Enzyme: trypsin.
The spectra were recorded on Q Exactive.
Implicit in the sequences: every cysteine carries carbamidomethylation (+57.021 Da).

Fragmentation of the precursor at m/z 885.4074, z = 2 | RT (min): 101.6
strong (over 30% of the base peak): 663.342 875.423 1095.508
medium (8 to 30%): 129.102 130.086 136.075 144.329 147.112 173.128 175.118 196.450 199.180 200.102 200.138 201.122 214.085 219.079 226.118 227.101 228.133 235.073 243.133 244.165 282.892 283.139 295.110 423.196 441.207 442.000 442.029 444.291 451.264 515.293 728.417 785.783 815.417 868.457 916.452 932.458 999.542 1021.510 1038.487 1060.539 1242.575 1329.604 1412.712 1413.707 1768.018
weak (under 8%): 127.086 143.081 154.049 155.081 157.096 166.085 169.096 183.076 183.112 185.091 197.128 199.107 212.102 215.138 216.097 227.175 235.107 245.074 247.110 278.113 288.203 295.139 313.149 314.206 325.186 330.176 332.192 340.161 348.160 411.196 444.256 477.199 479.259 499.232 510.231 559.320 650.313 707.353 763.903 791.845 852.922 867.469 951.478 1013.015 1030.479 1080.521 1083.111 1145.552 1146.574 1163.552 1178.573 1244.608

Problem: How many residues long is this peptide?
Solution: It has 16 residues.

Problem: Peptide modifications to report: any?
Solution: No, there is none to report.

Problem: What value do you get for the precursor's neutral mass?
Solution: 1768.800 Da, which is the difference m/z − 1.00728 multiplied by 2.

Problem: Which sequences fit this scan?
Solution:
  TGGPQSFGYPDPDYLR (confidence 0.99)

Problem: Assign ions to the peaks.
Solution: y5 at 663.342; y7 at 875.423; y9 at 1095.508; y11 at 1329.604; y10 at 1242.575; y1 at 175.118; y3 at 451.264; Imm-Y at 136.075; internal GPQ at 283.139; y8 at 1038.487; b5 at 441.207; b5-H2O at 423.196; internal GGPQ at 340.161; b4-H2O at 295.139; y2 at 288.203; internal GGP at 212.102; b4 at 313.149; b6-H2O at 510.231; b3 at 216.097